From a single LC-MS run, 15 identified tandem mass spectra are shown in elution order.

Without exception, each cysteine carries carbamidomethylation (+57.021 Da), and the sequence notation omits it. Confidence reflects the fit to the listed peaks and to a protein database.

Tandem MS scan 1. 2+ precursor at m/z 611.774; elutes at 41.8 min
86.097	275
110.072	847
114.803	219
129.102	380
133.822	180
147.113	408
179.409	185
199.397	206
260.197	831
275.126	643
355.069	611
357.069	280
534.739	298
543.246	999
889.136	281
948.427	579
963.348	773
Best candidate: HHENDQSDIK
Assignment confidence: 90%
Peak identities:
  147.113 y1
  260.197 y2
  948.427 y8
  543.246 y9++
  275.126 b2
  963.348 b8
  129.102 y1-H2O
  86.097 immonium L/I
  110.072 immonium H

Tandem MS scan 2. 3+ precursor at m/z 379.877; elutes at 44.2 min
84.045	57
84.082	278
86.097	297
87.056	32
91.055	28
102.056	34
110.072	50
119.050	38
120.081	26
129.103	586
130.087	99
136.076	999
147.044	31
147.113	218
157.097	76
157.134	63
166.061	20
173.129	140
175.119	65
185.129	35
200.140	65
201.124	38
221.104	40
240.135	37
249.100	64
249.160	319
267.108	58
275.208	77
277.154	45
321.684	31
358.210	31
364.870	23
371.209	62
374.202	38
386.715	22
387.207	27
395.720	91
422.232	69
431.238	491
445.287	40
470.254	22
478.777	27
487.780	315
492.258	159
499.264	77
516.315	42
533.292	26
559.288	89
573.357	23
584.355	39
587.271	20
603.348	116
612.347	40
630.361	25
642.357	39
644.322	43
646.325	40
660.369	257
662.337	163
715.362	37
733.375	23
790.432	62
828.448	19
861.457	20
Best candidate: YLAKEEEKK
Assignment confidence: 99%
Peak identities:
  147.113 y1
  275.208 y2
  533.292 y4
  662.337 y5
  790.432 y6
  395.720 y6++
  431.238 y7++
  487.780 y8++
  277.154 b2
  129.103 y1-H2O
  130.087 y1-NH3
  644.322 y5-H2O
  386.715 y6-H2O++
  387.207 y6-NH3++
  422.232 y7-H2O++
  478.777 y8-H2O++
  249.160 a2
  374.202 parent-NH3+++
  157.134 int LA-CO
  185.129 int LA
  200.140 int AK
  84.045 immonium E-H2O
  84.082 immonium K-NH3
  86.097 immonium L/I
  102.056 immonium E
  136.076 immonium Y

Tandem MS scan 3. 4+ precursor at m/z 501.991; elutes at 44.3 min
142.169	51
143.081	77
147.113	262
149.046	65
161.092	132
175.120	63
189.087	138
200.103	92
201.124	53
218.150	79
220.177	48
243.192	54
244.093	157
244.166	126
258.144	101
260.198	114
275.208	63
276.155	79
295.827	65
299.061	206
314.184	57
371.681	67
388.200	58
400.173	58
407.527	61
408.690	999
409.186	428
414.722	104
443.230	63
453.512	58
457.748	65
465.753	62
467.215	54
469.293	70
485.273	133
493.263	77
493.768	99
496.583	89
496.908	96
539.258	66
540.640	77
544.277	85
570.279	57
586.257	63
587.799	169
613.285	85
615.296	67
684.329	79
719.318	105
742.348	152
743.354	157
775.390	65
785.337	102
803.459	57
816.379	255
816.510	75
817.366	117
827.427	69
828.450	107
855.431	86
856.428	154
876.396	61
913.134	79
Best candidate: QLAQDQM[Oxidation]STTGSNSAGHKK
Assignment confidence: 90%
Peak identities:
  147.113 y1
  275.208 y2
  469.293 y4
  314.184 y6++
  414.722 y8++
  443.230 y9++
  295.827 y9+++
  544.277 y11++
  587.799 y12++
  684.329 b6

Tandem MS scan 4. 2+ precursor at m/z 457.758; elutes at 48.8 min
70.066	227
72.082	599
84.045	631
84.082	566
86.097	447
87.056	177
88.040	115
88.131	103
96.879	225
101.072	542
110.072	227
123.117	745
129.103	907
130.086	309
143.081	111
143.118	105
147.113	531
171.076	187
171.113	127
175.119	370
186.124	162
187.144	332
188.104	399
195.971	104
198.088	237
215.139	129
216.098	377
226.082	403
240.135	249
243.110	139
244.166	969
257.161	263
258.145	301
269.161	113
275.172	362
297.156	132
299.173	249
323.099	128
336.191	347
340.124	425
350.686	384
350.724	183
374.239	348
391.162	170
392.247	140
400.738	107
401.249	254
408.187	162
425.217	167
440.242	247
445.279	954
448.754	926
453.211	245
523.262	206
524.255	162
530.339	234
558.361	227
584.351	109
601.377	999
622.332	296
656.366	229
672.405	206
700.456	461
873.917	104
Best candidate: QNNIAVQK
Assignment confidence: 99%
Peak identities:
  147.113 y1
  275.172 y2
  374.239 y3
  445.279 y4
  558.361 y5
  672.405 y6
  243.110 b2
  129.103 y1-H2O
  130.086 y1-NH3
  257.161 y2-H2O
  258.145 y2-NH3
  226.082 b2-NH3
  340.124 b3-NH3
  453.211 b4-NH3
  523.262 b5-H2O
  622.332 b6-H2O
  101.072 a1
  448.754 parent-H2O++
  299.173 int NIA
  72.082 immonium V
  84.045 immonium Q-NH3
  84.082 immonium K-NH3
  86.097 immonium L/I
  87.056 immonium N

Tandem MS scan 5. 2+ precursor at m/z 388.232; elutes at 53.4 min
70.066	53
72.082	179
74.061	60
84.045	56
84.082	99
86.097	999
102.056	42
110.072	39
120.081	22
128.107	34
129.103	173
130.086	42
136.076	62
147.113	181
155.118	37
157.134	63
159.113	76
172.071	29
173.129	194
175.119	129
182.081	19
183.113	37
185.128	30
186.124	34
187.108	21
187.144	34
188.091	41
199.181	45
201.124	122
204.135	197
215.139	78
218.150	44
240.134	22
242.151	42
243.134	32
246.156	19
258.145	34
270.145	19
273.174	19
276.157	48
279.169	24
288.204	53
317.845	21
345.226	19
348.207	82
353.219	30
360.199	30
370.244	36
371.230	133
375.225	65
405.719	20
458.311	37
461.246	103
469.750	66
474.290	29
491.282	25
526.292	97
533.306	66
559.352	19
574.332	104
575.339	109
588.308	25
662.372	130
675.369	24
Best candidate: LSTVVEK
Assignment confidence: 99%
Peak identities:
  147.113 y1
  276.157 y2
  375.225 y3
  474.290 y4
  575.339 y5
  662.372 y6
  201.124 b2
  129.103 y1-H2O
  130.086 y1-NH3
  258.145 y2-H2O
  279.169 y5-H2O++
  183.113 b2-H2O
  173.129 a2
  72.082 immonium V
  74.061 immonium T
  84.045 immonium E-H2O
  84.082 immonium K-NH3
  86.097 immonium L/I
  102.056 immonium E

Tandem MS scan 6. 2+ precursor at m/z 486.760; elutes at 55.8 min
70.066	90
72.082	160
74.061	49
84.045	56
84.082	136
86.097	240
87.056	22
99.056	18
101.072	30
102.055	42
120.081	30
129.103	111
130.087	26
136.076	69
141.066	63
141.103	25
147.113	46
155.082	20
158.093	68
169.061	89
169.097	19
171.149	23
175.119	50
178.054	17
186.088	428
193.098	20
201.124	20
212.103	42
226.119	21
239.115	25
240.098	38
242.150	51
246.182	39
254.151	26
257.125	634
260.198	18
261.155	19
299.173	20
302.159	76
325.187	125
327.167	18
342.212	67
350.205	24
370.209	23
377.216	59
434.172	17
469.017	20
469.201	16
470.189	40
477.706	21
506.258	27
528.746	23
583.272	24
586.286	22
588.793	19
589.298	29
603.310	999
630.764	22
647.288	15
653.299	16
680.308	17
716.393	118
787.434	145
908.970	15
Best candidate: ANALPETTR
Assignment confidence: 99%
Peak identities:
  175.119 y1
  377.216 y3
  506.258 y4
  603.310 y5
  302.159 y5++
  716.393 y6
  787.434 y7
  186.088 b2
  257.125 b3
  370.209 b4
  586.286 y5-NH3
  169.061 b2-NH3
  239.115 b3-H2O
  240.098 b3-NH3
  158.093 a2
  342.212 a4
  299.173 int NAL
  70.066 immonium P
  74.061 immonium T
  84.045 immonium E-H2O
  86.097 immonium L/I
  87.056 immonium N
  102.055 immonium E

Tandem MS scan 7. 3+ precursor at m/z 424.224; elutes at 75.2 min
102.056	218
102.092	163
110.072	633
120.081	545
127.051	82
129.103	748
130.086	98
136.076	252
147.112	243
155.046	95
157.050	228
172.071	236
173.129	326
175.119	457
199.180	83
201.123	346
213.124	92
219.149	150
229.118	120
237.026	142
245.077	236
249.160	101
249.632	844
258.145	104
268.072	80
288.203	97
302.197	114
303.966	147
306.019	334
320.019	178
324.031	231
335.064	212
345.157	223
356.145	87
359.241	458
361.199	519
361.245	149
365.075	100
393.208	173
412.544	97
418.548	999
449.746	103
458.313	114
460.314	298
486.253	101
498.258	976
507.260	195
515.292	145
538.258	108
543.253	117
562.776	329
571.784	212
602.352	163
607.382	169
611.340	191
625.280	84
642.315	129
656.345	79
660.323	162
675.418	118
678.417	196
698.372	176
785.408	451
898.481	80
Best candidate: KEDLSSIHWR
Assignment confidence: 99%
Peak identities:
  175.119 y1
  361.199 y2
  498.258 y3
  249.632 y3++
  611.340 y4
  698.372 y5
  785.408 y6
  393.208 y6++
  898.481 y7
  449.746 y7++
  507.260 y8++
  571.784 y9++
  258.145 b2
  486.253 b4
  660.323 b6
  562.776 y9-H2O++
  356.145 b3-NH3
  642.315 b6-H2O
  418.548 parent-NH3+++
  173.129 int LS-CO
  201.123 int LS
  229.118 int DL
  245.077 int ED
  102.056 immonium E
  110.072 immonium H

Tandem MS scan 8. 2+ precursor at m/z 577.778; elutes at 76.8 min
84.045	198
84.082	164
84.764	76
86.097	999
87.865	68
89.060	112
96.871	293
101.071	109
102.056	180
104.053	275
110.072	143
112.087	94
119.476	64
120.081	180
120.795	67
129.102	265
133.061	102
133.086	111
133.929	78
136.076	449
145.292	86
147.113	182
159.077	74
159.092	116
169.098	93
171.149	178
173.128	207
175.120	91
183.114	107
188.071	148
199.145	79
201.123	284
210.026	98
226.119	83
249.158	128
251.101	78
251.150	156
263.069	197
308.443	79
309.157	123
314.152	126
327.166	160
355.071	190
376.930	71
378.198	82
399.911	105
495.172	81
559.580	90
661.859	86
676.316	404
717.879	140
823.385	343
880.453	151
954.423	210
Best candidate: VTMFGAACAAR
Assignment confidence: 90%
Peak identities:
  175.120 y1
  676.316 y7
  823.385 y8
  954.423 y9
  201.123 b2
  183.114 b2-H2O
  314.152 b3-H2O
  173.128 a2
  104.053 immonium M
  112.087 immonium R-NH3
  120.081 immonium F

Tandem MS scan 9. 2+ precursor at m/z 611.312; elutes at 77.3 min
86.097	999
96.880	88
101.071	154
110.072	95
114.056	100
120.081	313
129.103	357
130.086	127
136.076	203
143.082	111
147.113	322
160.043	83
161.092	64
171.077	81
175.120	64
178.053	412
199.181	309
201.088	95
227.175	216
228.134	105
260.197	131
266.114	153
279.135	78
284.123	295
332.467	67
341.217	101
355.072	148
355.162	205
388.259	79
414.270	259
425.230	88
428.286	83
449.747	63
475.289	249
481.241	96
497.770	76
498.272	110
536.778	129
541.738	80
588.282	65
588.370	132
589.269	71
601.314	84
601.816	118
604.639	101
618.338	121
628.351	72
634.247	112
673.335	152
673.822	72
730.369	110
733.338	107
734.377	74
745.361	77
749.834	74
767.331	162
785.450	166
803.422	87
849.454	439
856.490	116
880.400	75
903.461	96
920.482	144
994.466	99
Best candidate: [Acetyl]-ASTANM[Oxidation]ISQLK
Assignment confidence: 99%
Peak identities:
  147.113 y1
  260.197 y2
  388.259 y3
  475.289 y4
  588.370 y5
  849.454 y7
  425.230 y7++
  920.482 y8
  114.056 b1
  201.088 b2
  634.247 b6
  129.103 y1-H2O
  130.086 y1-NH3
  785.450 y7-CH4SO
  856.490 y8-CH4SO
  903.461 y8-NH3
  284.123 b3-H2O
  355.162 b4-H2O
  86.097 immonium L/I
  101.071 immonium Q

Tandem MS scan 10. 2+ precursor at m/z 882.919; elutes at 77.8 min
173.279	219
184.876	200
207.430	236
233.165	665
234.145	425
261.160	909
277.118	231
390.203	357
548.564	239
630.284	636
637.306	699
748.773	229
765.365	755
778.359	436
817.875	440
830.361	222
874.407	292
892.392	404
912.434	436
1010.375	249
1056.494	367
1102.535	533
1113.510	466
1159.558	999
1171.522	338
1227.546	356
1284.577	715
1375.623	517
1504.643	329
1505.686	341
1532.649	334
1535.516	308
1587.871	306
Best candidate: IFETDGPLNSDENVSK
Assignment confidence: 90%
Peak identities:
  234.145 y2
  778.359 y7
  892.392 y8
  1102.535 y10
  1159.558 y11
  1375.623 y13
  261.160 b2
  390.203 b3
  1056.494 b10-H2O
  1171.522 b11-H2O
  233.165 a2
  874.407 parent-NH3++
  277.118 int FE
Probable second peptide in the scan: FSSCGGGGGSFGAGGGFGSR (2+), giving y7 637.306, y9 765.365, y10 912.434, y13 1113.510, y15 1227.546, y16 1284.577

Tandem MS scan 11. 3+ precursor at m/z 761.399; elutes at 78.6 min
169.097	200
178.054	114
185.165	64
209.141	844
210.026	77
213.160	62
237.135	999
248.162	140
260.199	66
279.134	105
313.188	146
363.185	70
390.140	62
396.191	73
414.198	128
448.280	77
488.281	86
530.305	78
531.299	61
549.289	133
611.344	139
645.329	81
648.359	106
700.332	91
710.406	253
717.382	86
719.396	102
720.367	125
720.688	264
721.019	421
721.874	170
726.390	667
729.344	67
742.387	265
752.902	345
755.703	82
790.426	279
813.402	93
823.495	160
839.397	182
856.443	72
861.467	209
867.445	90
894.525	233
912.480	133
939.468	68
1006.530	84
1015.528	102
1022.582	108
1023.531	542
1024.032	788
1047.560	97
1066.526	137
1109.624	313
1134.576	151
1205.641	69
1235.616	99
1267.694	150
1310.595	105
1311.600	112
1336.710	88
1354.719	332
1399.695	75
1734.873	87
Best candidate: HVPSKPVSNTTSWAAAVSVDTK
Assignment confidence: 99%
Peak identities:
  248.162 y2
  363.185 y3
  549.289 y5
  648.359 y6
  719.396 y7
  790.426 y8
  861.467 y9
  1134.576 y11
  1023.531 y20++
  237.135 b2
  1047.560 b10
  1235.616 b12
  867.445 b17++
  531.299 b5-H2O
  209.141 a2
  313.188 int PSK
  1024.032 y20++ isotope

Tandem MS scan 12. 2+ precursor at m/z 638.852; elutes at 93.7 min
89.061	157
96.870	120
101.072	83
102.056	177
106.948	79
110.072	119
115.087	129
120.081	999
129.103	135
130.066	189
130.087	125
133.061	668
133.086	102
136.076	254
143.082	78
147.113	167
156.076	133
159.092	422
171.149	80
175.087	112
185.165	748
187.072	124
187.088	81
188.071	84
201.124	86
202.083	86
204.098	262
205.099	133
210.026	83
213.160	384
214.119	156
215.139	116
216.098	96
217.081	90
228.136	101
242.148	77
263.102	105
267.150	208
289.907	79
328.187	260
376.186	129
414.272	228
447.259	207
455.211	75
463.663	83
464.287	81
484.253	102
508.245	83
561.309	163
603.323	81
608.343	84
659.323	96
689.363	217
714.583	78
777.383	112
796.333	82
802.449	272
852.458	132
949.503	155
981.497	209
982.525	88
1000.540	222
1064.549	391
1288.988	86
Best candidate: VLDFLQM[Oxidation]PAVK
Assignment confidence: 99%
Peak identities:
  147.113 y1
  414.272 y4
  561.309 y5
  689.363 y6
  802.449 y7
  1064.549 y9
  213.160 b2
  328.187 b3
  129.103 y1-H2O
  130.087 y1-NH3
  185.165 a2
  376.186 int LDF
  101.072 immonium Q
  120.081 immonium F

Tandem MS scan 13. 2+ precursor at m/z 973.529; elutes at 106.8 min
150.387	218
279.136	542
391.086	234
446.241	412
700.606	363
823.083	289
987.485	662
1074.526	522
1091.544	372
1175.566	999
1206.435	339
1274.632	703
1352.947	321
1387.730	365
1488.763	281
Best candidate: NLFALLVTSPNNESAISR
Assignment confidence: 90%
Peak identities:
  987.485 y9
  1074.526 y10
  1175.566 y11
  1274.632 y12
  1387.730 y13
  446.241 b4

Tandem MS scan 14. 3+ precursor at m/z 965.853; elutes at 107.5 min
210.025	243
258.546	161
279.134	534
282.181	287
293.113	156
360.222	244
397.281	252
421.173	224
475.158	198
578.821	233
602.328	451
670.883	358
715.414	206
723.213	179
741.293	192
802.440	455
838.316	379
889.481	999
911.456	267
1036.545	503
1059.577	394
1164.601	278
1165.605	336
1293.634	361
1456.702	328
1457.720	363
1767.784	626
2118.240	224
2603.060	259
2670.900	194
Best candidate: IVALVNNYTAPIAVYEQFSSLNQGGVK
Assignment confidence: 90%
Peak identities:
  360.222 y4
  602.328 y6
  715.414 y7
  802.440 y8
  889.481 y9
  1036.545 y10
  1164.601 y11
  1293.634 y12
  1456.702 y13
  397.281 b4
  1059.577 b10
  282.181 int API
  293.113 int YE
  421.173 int YEQ
  1165.605 y11 isotope

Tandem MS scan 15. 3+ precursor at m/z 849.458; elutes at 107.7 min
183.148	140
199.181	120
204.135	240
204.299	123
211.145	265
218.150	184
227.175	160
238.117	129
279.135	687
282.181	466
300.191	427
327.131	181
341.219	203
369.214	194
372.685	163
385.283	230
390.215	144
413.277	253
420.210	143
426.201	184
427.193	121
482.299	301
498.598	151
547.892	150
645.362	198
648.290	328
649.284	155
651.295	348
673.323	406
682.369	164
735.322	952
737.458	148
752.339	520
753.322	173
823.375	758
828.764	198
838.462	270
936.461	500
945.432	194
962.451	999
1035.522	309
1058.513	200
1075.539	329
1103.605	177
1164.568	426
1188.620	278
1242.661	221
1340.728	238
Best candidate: ASPIIYNVSNISVLLNLSNNSDAK
Assignment confidence: 90%
Peak identities:
  218.150 y2
  420.210 y4
  648.290 y6
  735.322 y7
  962.451 y9
  1075.539 y10
  1188.620 y11
  369.214 b4
  482.299 b5
  645.362 b6
  945.432 y9-NH3
  1058.513 y10-NH3
  238.117 b3-H2O
  1340.728 b13-H2O
  341.219 a4
  282.181 int ISV-H2O
  300.191 int ISV
  413.277 int ISVL

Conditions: Organism(s): Saccharomyces cerevisiae. The proteins were cleaved with trypsin. Acquisition: HCD on Q Exactive.